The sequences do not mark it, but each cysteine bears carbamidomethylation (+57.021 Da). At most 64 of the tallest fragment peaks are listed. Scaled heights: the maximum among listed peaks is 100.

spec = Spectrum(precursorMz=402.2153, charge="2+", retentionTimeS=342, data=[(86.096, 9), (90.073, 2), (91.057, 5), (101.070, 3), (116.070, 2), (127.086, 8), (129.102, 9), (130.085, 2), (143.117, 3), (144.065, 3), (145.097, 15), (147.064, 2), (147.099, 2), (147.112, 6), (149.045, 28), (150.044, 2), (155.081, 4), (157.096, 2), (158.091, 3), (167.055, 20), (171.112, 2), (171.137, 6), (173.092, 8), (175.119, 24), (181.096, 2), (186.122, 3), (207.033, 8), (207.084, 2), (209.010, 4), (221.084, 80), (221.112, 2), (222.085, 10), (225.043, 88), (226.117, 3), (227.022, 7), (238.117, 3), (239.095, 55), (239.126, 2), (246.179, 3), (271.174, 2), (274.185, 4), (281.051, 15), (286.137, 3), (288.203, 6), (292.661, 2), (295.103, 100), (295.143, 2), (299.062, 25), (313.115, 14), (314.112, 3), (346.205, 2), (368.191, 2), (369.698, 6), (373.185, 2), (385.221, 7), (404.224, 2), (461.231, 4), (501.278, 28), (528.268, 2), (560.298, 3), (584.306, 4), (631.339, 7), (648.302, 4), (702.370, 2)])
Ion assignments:
y1	147.112
y3	346.205
y4	461.231
y5	560.298
y6	631.339
y7	702.370
b2	173.092
y1-H2O	129.102
y1-NH3	130.085
b2-H2O	155.081
b3-H2O	226.117
a2	145.097
immonium Q	101.070
Possible peptides:
#1 TAAVDAQK (90%)
Mods: none
Molecular formula: C33H58N10O13
Precursor mass error: -3.0 ppm
Intensity explained: 10%
Backbone bonds with an ion: 6 of 7
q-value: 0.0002
Observed mass: 802.416 Da
Order not shown by the fragments: A6-Q7

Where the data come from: The peptides come from proteins digested with trypsin. Fragmentation: HCD; instrument: Orbitrap Exploris 240.